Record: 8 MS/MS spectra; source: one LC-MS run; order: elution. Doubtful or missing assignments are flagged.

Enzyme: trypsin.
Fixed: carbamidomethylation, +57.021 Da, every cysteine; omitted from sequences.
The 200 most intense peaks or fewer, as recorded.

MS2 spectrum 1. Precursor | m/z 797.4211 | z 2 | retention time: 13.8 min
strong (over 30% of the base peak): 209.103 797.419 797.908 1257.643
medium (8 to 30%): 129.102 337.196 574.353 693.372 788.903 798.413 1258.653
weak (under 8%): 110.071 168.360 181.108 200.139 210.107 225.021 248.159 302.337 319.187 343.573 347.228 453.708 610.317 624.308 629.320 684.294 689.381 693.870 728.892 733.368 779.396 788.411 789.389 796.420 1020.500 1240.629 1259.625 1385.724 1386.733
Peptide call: HAKPSAANQN[Deamidated]GGIVTK (high, 90%)
Molecular formula: C67H112N22O23 | Explained intensity: 72% | Measured neutral mass: 1592.828 Da
Ions assigned:
110.071	imm. H
129.102	y1-H2O
181.108	a2
200.139	int. AK
209.103	b2
210.107	b2 isotope
248.159	y2
319.187	b3-H2O
337.196	b3
347.228	y3
574.353	y6
624.308	b13^2
629.320	y13^2
689.381	y7
693.372	y14^2
693.870	y14^2 isotope
728.892	y15^2
788.411	parent-H2O^2
788.903	parent-NH3^2
797.419	parent^2
1240.629	y13-NH3
1257.643	y13
1258.653	y13 isotope
1385.724	y14
1386.733	y14 isotope

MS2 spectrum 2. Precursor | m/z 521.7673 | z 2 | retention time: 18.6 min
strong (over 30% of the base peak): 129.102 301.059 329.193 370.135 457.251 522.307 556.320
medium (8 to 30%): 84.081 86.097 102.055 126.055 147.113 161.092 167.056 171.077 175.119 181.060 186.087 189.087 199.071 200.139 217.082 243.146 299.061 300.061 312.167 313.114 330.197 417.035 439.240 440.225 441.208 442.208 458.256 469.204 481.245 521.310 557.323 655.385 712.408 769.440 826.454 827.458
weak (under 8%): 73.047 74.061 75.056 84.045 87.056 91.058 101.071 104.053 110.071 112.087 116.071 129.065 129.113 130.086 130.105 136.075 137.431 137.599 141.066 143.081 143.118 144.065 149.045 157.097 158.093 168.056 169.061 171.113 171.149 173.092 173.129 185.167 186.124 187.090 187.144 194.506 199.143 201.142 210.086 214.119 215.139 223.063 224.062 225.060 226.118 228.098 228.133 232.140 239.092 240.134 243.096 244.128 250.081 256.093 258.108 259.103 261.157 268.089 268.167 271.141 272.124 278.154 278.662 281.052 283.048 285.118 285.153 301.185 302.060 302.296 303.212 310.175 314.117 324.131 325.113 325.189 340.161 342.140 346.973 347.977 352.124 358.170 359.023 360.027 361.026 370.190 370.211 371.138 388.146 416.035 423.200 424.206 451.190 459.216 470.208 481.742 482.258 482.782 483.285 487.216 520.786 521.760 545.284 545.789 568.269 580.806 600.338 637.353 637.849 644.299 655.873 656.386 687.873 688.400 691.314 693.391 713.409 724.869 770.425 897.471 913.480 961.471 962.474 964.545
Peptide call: ESGGGVVQPGR (very high, 99%)
Molecular formula: C42H71N15O16 | Explained intensity: 56% | Measured neutral mass: 1041.520 Da | Termini: one end was not made by the enzyme
Ions assigned:
84.045	imm. E-H2O
101.071	imm. Q
102.055	a1
112.087	imm. R-NH3
129.102	int. GV-CO
129.113	imm. R
130.105	int. GV-CO isotope
157.097	int. GV
158.093	y1-NH3
171.149	int. VV-CO
175.119	y1
189.087	a2
199.071	b2-H2O
199.143	int. VV
200.139	int. VQ-CO
201.142	int. VQ-CO isotope
214.119	int. GGV
217.082	b2
226.118	int. QP
228.133	int. VQ
232.140	y2
256.093	b3-H2O
259.103	int. SGGG
271.141	int. GGGV
278.662	y5^2
312.167	y3-NH3
313.114	b4-H2O
314.117	b4-H2O isotope
325.189	int. VQP
329.193	y3
330.197	y3 isotope
370.135	b5-H2O
371.138	b5-H2O isotope
388.146	b5
439.240	y4-H2O
440.225	y4-NH3
457.251	y4
458.256	y4 isotope
459.216	a6
469.204	b6-H2O
470.208	b6-H2O isotope
487.216	b6
556.320	y5
557.323	y5 isotope
568.269	b7-H2O
655.385	y6
656.386	y6 isotope
712.408	y7
713.409	y7 isotope
769.440	y8
826.454	y9
827.458	y9 isotope
913.480	y10

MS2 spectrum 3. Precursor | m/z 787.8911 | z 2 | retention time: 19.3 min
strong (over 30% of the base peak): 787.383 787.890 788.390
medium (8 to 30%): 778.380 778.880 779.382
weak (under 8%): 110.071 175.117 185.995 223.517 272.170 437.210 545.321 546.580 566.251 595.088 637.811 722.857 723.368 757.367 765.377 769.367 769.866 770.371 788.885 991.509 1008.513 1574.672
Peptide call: ELGHEYGTTTGRPR picked at isotope +1 (high, 90%)
Molecular formula: C66H104N22O23 | Explained intensity: 92% | Measured neutral mass: 1573.768 Da (M+1 peak)
Ions assigned:
110.071	imm. H
175.117	y1
272.170	y2
437.210	b4
566.251	b5
637.811	y11^2
722.857	y13^2
778.380	parent-H2O^2
778.880	parent-H2O^2 isotope
779.382	parent-H2O^2 2nd isotope
787.383	parent^2
787.890	parent^2 isotope
788.390	parent^2 2nd isotope
788.885	parent^2 3rd isotope
1008.513	y9

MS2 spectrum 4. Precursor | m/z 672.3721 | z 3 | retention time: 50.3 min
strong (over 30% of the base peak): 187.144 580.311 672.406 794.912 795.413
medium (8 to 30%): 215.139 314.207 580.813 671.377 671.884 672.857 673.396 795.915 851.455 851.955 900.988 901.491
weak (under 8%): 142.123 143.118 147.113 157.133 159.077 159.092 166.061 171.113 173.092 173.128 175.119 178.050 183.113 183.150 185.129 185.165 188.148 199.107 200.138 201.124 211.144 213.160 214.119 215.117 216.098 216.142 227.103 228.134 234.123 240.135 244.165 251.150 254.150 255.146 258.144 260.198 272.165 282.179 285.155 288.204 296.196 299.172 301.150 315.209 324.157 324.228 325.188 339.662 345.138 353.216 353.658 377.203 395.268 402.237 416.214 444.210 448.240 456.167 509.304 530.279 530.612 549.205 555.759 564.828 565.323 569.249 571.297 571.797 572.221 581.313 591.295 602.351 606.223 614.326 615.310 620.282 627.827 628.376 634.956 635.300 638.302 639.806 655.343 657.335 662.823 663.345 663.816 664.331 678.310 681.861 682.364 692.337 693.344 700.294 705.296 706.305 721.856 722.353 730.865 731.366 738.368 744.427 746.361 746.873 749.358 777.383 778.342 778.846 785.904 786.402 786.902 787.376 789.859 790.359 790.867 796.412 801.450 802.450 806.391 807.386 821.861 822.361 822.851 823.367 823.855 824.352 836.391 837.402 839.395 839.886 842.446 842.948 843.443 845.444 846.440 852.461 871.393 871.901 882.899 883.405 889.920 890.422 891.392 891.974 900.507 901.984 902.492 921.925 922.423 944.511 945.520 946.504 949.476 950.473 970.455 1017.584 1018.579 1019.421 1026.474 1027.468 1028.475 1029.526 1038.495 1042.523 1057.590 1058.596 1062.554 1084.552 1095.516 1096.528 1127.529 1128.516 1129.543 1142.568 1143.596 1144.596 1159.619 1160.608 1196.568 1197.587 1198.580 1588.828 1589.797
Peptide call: TIVLPETEDKRTLAATEK (moderate, 80%)
Measured neutral mass: 2014.094 Da
Ions assigned:
147.113	y1
187.144	a2
188.148	a2 isotope
215.139	b2
216.142	b2 isotope
258.144	y2-H2O
296.196	b3-H2O
314.207	b3
315.209	b3 isotope
377.203	y3
448.240	y4
509.304	y9^2
572.221	int. PETED
681.861	y12^2
682.364	y12^2 isotope
785.904	y14-H2O^2
786.402	y14-H2O^2 isotope
786.902	y14-H2O^2 2nd isotope
794.912	y14^2
795.413	y14^2 isotope
795.915	y14^2 2nd isotope
796.412	y14^2 3rd isotope
842.446	y15-H2O^2
842.948	y15-H2O^2 isotope
843.443	y15-H2O^2 2nd isotope
851.455	y15^2
851.955	y15^2 isotope
852.461	y15^2 2nd isotope
891.974	y16-H2O^2
900.988	y16^2
901.491	y16^2 isotope
901.984	y16^2 2nd isotope
902.492	y16^2 3rd isotope
1588.828	y14

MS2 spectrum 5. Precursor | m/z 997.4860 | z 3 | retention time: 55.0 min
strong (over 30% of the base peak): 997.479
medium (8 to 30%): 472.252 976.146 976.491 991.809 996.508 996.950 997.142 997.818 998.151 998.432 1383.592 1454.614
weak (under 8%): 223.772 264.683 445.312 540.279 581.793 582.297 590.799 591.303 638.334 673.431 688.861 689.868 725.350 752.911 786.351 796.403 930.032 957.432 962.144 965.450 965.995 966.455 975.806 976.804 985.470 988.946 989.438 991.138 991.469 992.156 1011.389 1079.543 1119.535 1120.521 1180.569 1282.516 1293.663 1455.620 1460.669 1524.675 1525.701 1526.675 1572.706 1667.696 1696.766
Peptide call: DLGTGKEQHITITAGSNM[Oxidation]SDDEIDKAVK picked at isotope +1 (high, 90%)
Molecular formula: C123H205N35O49S | Explained intensity: 52% | Measured neutral mass: 2989.436 Da (M+1 peak)
Ions assigned:
445.312	y4
540.279	b10^2
581.793	b11-H2O^2
582.297	b11-NH3^2
590.799	b11^2
591.303	b11^2 isotope
638.334	b12-H2O^2
673.431	y6
688.861	b13-H2O^2
796.403	b16-H2O^2
966.455	b9
991.138	parent-H2O^3
991.469	parent-H2O^3 isotope
991.809	parent-H2O^3 2nd isotope
997.142	parent^3
997.479	parent^3 isotope
997.818	parent^3 2nd isotope
998.151	parent^3 3rd isotope
1079.543	b10
1119.535	y10
1180.569	b11
1293.663	b12
1524.675	y14
1696.766	y16

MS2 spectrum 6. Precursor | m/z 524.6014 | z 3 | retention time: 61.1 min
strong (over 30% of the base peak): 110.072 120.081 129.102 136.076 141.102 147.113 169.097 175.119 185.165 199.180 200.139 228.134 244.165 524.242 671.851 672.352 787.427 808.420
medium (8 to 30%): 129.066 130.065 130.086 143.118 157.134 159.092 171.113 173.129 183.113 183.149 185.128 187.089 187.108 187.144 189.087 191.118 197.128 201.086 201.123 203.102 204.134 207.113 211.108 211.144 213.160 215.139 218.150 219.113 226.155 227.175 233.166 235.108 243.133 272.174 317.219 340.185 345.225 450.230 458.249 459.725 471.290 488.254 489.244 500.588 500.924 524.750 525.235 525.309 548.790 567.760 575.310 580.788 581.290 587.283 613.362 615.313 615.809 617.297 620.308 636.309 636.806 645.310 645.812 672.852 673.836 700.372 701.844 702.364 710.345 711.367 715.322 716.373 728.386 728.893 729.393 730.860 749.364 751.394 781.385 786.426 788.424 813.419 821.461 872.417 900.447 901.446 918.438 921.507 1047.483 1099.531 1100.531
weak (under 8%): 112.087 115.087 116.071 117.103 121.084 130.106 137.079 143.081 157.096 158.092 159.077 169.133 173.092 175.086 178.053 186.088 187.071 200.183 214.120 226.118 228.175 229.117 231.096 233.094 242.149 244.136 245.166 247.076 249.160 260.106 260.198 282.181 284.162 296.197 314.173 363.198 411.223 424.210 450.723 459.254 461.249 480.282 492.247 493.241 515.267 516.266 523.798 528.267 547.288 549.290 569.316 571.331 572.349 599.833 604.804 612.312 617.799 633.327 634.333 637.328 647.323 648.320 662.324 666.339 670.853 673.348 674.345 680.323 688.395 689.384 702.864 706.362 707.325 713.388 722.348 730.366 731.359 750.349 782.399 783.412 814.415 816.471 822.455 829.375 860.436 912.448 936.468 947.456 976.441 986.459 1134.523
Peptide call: APLELAEM[Oxidation]LHSTSR picked at isotope +1 (high, 85%)
Molecular formula: C66H111N19O23S | Explained intensity: 16% | Measured neutral mass: 1570.782 Da (M+1 peak)
Ions assigned:
110.072	imm. H
112.087	imm. R-NH3
141.102	a2
158.092	y1-NH3
169.097	b2
175.119	y1
282.181	b3
363.198	y3
411.223	b4
424.210	y7^2
450.230	y4
500.588	y13^3
500.924	y13^3 isotope
548.790	y10-CH4SO^2
549.290	y10-CH4SO^2 isotope
580.788	y10^2
581.290	y10^2 isotope
587.283	y5
604.804	b11^2
636.309	y11-H2O^2
636.806	y11-H2O^2 isotope
645.310	y11^2
645.812	y11^2 isotope
700.372	y6
701.844	y12^2
783.412	y7-CH4SO
912.448	y8-CH4SO
976.441	y8
1047.483	y9

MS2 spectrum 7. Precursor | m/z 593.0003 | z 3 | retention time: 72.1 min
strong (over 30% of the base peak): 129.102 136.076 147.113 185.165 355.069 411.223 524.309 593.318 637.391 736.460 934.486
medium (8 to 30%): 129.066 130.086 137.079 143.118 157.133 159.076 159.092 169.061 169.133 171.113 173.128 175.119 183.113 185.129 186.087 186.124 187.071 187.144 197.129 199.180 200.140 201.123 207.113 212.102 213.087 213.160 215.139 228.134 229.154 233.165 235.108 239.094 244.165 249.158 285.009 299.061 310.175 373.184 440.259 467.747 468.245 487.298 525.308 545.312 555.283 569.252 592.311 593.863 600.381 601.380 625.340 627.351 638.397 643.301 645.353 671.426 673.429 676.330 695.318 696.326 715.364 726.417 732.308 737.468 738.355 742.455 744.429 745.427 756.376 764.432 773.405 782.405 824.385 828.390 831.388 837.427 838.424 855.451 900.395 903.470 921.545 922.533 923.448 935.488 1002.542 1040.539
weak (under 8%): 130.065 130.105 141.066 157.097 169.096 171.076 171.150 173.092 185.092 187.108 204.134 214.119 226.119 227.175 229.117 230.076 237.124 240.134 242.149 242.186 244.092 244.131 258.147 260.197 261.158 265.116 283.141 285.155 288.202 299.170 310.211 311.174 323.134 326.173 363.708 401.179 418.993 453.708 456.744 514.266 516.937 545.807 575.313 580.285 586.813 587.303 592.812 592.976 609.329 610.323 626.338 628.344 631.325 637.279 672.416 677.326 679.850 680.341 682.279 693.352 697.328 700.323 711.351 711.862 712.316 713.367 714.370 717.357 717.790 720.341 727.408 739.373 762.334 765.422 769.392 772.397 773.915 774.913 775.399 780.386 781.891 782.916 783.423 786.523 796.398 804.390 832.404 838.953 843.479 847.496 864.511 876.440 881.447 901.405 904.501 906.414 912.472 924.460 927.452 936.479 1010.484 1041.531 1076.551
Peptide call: VLKVNDGEGQVILTYK picked at isotope +1 (low, 55%); alternatively VLKVNDGEGQVLLTYK picked at isotope +1 (low, 45%)
Measured neutral mass: 1775.979 Da (M+1 peak)
Ions assigned, taking the likeliest candidate:
129.102	y1-H2O
130.086	y1-NH3
130.105	y1-H2O isotope
136.076	imm. Y
137.079	imm. Y isotope
147.113	y1
185.165	a2
213.160	b2
244.092	int. GEG
285.155	int. GQV
310.175	y2
363.708	b7^2
411.223	y3
456.744	b9^2
524.309	y4
525.308	y4 isotope
637.391	y5
638.397	y5 isotope
726.417	b7
736.460	y6
737.468	y6 isotope
847.496	y7-NH3
855.451	b8
864.511	y7
912.472	b9
921.545	y8
1040.539	b10

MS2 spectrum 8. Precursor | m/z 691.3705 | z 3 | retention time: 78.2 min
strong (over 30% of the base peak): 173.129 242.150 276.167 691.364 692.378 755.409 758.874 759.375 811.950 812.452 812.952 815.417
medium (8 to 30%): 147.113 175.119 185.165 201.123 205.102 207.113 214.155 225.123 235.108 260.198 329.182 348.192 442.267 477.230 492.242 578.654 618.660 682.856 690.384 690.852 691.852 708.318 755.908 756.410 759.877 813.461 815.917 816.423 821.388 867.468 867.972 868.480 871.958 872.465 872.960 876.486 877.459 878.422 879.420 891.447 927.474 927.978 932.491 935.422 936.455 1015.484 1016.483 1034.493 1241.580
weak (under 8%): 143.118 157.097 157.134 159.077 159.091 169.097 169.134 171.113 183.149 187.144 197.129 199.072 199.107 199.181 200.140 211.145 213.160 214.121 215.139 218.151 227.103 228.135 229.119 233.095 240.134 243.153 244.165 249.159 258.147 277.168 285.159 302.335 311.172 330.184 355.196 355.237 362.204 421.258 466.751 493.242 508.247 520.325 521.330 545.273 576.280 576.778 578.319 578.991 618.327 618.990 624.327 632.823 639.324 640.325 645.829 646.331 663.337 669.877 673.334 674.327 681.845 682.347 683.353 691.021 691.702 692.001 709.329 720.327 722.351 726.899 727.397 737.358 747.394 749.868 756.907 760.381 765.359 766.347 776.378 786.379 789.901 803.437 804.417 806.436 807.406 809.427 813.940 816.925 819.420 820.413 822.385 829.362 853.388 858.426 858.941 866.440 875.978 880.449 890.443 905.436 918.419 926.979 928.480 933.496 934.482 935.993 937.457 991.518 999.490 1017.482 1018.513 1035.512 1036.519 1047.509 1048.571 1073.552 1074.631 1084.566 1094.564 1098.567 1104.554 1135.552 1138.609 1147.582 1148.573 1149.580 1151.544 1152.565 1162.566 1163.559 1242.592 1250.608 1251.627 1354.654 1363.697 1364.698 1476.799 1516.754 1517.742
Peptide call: SLQILPEKFHGLTDTDTR picked at isotope +1 (very high, 99%)
Molecular formula: C91H147N25O30 | Explained intensity: 31% | Measured neutral mass: 2071.090 Da (M+1 peak)
Ions assigned:
173.129	a2
175.119	y1
201.123	b2
276.167	y2
277.168	y2 isotope
311.172	b3-H2O
329.182	b3
330.184	b3 isotope
355.196	int. PEK
355.237	int. LQI
442.267	b4
492.242	y4
493.242	y4 isotope
508.247	y9^2
624.327	y16^3
639.324	int. PEKFH
640.325	int. PEKFH isotope
645.829	y11^2
646.331	y11^2 isotope
708.318	y6
749.868	y13-H2O^2
758.874	y13^2
759.375	y13^2 isotope
759.877	y13^2 2nd isotope
760.381	y13^2 3rd isotope
815.417	y14^2
815.917	y14^2 isotope
816.423	y14^2 2nd isotope
816.925	y14^2 3rd isotope
871.958	y15^2
872.465	y15^2 isotope
872.960	y15^2 2nd isotope
878.422	y8
879.420	y8 isotope
926.979	y16-H2O^2
927.474	y16-NH3^2
927.978	y16-NH3^2 isotope
928.480	y16-NH3^2 2nd isotope
935.993	y16^2
1015.484	y9
1016.483	y9 isotope
1017.482	y9 2nd isotope
1516.754	y13